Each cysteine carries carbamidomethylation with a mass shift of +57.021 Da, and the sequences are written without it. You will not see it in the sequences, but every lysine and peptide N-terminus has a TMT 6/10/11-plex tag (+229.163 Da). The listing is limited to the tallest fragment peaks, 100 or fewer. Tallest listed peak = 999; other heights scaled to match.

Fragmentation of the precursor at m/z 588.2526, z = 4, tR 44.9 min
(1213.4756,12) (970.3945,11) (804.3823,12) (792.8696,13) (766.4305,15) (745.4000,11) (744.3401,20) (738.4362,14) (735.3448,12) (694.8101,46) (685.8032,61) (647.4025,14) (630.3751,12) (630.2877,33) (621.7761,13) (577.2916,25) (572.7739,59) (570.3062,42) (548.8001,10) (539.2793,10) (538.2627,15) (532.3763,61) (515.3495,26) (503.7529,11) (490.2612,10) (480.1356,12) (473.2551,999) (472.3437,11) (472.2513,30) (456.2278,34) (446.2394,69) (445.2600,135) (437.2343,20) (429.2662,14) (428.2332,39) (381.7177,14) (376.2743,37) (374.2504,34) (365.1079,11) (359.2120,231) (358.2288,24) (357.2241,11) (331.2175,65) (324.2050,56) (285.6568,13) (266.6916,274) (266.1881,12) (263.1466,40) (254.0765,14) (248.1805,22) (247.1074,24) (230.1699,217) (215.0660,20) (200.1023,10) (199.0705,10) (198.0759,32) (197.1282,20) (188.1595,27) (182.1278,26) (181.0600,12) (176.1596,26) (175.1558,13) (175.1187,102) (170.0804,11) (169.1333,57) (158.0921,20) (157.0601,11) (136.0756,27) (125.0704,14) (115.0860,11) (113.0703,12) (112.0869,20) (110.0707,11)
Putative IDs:
* ENPPVEDS[Phospho]S[Phospho]DEDDKR - 99%
Chemical formula: C84[13C]8H148N22[15N]2O43P2
Precursor error: -0.1 ppm
Bonds covered: 10 of 14
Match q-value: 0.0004
Source protein: Dolichyl-diphosphooligosaccharide--protein glycosyltransferase subunit STT3B (STT3B, Q8TCJ2)
Species: Homo sapiens
Precursor neutral mass: 2348.981 Da
Explained peaks:
R-NH3 immonium 112.0869
y1-NH3 158.0921
internal PV-CO 169.1333
y1 175.1187
internal PV 197.1282
intact tag 230.1699
y2 2+ 266.6916
y3 2+ 324.2050
a1 331.2175
b1 359.2120
y4 2+ 381.7177
y5-H2O 2+ 437.2343
a2 445.2600
y5 2+ 446.2394
b2-NH3 456.2278
b2 473.2551
y6 2+ 503.7529
y2-NH3 515.3495
y2 532.3763
y7-H3PO4 2+ 538.2627
b3 570.3062
y3-NH3 630.3751
y3 647.4025
a5 738.4362
y4-NH3 745.4000
b5 766.4305

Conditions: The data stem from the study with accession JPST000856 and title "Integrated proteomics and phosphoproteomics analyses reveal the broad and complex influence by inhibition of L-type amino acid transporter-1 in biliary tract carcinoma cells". The origin of the sample is Homo sapiens. The proteins underwent trypsin digestion. The instrument was Q Exactive.